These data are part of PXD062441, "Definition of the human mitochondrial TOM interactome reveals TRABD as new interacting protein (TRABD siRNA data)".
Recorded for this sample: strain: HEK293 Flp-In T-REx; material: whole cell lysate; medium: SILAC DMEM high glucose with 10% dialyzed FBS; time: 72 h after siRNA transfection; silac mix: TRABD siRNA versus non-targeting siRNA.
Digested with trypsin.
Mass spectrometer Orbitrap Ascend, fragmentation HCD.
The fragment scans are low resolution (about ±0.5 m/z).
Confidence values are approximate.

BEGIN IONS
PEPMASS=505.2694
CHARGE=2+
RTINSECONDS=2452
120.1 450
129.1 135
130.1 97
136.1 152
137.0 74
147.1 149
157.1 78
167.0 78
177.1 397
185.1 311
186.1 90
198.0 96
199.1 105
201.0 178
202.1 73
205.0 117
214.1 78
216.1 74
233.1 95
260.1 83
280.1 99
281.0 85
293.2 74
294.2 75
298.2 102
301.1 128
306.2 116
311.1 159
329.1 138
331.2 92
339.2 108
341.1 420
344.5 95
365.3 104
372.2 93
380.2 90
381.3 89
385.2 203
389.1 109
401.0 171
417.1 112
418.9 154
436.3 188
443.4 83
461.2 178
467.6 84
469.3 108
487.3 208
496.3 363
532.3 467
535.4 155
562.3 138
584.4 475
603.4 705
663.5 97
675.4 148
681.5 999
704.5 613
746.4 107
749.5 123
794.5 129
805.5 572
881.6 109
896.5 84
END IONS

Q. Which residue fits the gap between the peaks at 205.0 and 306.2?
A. With a residue mass of 101.0, threonine (T) matches the gap of 101.2.

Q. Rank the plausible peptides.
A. GFTTAAYLR[Label:13C(6)15N(4)]
Assignment confidence: confident

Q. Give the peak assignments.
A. [(185.1, "y1"), (298.2, "y2"), (461.2, "y3"), (532.3, "y4"), (603.4, "y5"), (704.5, "y6"), (805.5, "y7"), (205.0, "b2"), (306.2, "b3"), (167.0, "y1-H2O"), (389.1, "b4-H2O"), (177.1, "a2"), (496.3, "parent-H2O^2"), (120.1, "F immonium"), (136.1, "Y immonium")]

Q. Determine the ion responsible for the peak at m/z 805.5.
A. The signal at m/z 805.5 is annotated y7: the last 7 residues (TTAAYLR), charge 1+.

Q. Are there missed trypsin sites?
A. It has none.

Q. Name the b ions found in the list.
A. b2 and b3.